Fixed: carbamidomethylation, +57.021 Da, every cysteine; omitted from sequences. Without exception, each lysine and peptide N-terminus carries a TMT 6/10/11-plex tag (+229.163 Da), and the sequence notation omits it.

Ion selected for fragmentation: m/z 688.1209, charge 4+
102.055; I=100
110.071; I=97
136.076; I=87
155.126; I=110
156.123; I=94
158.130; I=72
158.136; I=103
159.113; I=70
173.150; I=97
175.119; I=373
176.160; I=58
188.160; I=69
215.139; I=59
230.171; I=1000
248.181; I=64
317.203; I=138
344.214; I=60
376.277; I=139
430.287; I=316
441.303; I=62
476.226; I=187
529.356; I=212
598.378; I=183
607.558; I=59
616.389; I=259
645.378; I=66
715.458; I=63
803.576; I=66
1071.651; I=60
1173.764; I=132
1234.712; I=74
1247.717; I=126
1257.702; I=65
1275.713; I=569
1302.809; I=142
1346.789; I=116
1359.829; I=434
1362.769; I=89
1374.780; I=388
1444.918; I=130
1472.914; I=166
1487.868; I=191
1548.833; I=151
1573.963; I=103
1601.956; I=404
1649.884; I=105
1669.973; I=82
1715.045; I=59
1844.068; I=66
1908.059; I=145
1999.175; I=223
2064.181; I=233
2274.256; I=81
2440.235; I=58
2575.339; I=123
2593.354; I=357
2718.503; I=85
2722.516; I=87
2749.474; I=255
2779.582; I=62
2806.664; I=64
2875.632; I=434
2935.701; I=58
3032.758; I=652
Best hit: NYGWKVEETVKHDWDR - about even
Peaks accounted for:
230.171: tag ion
175.119: y1
2749.474: prec
476.226: y3
2575.339: b15
102.055: imm(E)
110.071: imm(H)
136.076: imm(Y)
2274.256: b13
344.214: b1

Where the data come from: This one is from Homo sapiens. Sample details: strain: iPSC line with NKX2-1 GFP and SFTPC tdTomato reporters; material: iPSC-derived alveolar epithelial type 2 cells; genotype: doxycycline-inducible KRAS G12D in AAVS1; extract: whole proteome; tmt mix: doxycycline vs vehicle. Proteolytic enzyme: trypsin. Tandem mass spectra were obtained on Q Exactive HF-X. Charge deconvolution was applied to those fragments whose charge was readable.